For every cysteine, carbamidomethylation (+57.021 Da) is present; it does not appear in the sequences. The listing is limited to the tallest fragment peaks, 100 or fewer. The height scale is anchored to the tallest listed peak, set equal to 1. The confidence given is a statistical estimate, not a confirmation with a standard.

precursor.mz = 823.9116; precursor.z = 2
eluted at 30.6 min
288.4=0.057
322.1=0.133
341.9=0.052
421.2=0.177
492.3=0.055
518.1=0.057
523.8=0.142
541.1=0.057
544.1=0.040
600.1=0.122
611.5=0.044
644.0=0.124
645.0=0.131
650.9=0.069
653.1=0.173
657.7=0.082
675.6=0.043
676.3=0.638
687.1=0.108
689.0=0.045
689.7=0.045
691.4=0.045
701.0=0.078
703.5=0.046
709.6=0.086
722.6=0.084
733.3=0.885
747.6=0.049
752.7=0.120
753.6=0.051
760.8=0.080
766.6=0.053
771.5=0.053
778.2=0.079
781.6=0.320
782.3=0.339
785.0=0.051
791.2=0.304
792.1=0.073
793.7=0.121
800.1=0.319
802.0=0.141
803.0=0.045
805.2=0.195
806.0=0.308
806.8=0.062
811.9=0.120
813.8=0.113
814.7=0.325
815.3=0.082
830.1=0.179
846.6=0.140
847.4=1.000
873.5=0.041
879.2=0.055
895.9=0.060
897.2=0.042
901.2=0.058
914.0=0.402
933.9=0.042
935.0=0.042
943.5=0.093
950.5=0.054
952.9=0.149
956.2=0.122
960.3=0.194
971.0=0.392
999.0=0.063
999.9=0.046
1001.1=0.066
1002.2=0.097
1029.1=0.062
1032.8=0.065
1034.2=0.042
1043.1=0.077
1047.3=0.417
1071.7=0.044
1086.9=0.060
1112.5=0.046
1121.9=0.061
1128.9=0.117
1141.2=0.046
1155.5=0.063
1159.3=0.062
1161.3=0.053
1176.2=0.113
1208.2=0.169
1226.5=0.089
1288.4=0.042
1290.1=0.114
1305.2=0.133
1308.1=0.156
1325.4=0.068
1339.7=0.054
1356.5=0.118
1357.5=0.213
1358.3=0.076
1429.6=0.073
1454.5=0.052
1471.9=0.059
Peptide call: DLIEESINGPSAVM[Oxidation]R
Confidence: 99%
Calculated monoisotopic mass: 1645.7981 Da
Precursor mass error: +6.4 ppm
Matched intensity: 47%
Bonds covered: 11 of 14
Protein: V/A-type H+-transporting ATPase subunit C (C8U37_101252, A0A2T5IRG5)
Organism: Trichococcus patagoniensis
Residues whose order the peaks leave open: D1-L2, P10-S11, M14-R15
What each peak is: 322.1 y2 | 341.9 b3 | 421.2 y3 | 600.1 b5 | 653.1 y12++ | 676.3 y6 | 687.1 b6 | 709.6 y13++ | 733.3 y7 | 782.3 b7-H2O | 800.1 b7 | 814.7 parent-H2O++ | 830.1 y8-NH3 | 847.4 y8 | 897.2 b8-NH3 | 914.0 b8 | 960.3 y9 | 1047.3 y10 | 1155.5 b11 | 1159.3 y11-NH3 | 1176.2 y11 | 1226.5 b12 | 1288.4 y12-NH3 | 1305.2 y12 | 1325.4 b13 | 1454.5 b14-H2O

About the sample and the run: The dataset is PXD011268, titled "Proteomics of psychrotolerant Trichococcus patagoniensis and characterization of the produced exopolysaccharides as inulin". Sample source (organism): Trichococcus patagoniensis. Sample details: strain: DSM 18806T; material: cells; treatment: growth at 0 °C; extract: French press lysate, in-gel tryptic digest; fraction: gel slice c. Digestion protease: trypsin. Instrument = LTQ Orbitrap; fragmentation = CID. MS2 resolution: low (0.5 m/z tolerance).